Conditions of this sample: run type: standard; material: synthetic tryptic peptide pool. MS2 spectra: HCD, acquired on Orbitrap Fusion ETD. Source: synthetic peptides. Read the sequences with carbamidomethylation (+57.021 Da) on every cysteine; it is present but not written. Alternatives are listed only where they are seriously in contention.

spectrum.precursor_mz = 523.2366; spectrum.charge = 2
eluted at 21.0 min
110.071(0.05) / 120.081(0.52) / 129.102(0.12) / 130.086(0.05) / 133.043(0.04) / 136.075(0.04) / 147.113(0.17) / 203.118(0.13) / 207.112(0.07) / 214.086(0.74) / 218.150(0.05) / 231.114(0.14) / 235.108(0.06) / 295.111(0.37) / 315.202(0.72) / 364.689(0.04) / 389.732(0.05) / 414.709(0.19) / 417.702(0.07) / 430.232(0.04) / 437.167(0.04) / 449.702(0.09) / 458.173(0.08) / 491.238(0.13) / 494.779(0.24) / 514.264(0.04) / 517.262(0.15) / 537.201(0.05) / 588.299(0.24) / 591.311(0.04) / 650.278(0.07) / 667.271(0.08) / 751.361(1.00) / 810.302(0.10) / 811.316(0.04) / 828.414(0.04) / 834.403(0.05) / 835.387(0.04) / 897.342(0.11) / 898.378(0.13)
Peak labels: [(147.11, "y1+"), (218.15, "y2+"), (315.20, "y3+"), (430.23, "y4+"), (517.26, "y5+"), (588.30, "y6+"), (751.36, "y7+"), (449.70, "y8++"), (295.11, "b2+"), (458.17, "b3+"), (129.10, "y1-H2O+"), (130.09, "y1-NH3+"), (834.40, "y8-CH4SO+"), (417.70, "y8-CH4SO++"), (231.11, "b2-CH4SO+"), (667.27, "b6-CH4SO+"), (491.24, "precursor-CH4SO++"), (207.11, "internal YA-CO"), (235.11, "internal YA"), (437.17, "internal YASD"), (120.08, "Imm-F"), (136.08, "Imm-Y")]
Top candidate: FM[Oxidation]YASDPAK
Conf.: confident, 99%
Modifications: oxidation on M2 | Chemical formula: C47H68N10O15S | Theoretical neutral mass: 1044.4586 Da | Error: +0.0 ppm | Termini: one end was not made by the enzyme | Order not fixed by the main ion series: none